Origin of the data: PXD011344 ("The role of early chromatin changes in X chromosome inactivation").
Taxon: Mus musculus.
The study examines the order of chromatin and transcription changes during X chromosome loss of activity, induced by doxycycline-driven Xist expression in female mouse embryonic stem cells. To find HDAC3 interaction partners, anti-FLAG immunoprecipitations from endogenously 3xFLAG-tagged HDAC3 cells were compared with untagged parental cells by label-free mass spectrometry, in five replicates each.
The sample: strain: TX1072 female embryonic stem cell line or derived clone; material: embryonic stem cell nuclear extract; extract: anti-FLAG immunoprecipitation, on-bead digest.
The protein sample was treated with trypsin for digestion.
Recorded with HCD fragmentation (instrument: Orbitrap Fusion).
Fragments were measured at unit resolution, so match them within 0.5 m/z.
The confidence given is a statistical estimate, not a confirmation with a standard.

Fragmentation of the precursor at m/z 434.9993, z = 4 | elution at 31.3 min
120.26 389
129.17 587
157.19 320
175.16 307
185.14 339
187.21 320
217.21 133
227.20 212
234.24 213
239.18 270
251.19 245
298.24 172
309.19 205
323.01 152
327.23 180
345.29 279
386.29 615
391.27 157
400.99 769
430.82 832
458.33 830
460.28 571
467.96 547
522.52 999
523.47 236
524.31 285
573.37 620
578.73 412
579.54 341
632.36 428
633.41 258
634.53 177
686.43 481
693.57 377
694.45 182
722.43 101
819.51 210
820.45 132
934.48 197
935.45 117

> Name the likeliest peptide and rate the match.
HTLTQIKDAIRDGLR (almost certain)

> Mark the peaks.
522.52 is y9++; 430.82 is prec-H2O++++; 458.33 is y8++; 400.99 is y7++; 386.29 is y10+++; 460.28 is y4; 578.73 is y10++; 120.26 is b2++; 693.57 is y12++; 157.19 is y1-H2O; 175.16 is y1; 345.29 is y3; 239.18 is b2; 227.20 is b4++; 327.23 is y3-H2O

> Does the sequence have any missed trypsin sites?
Count: 2. Location: after K7 and R11.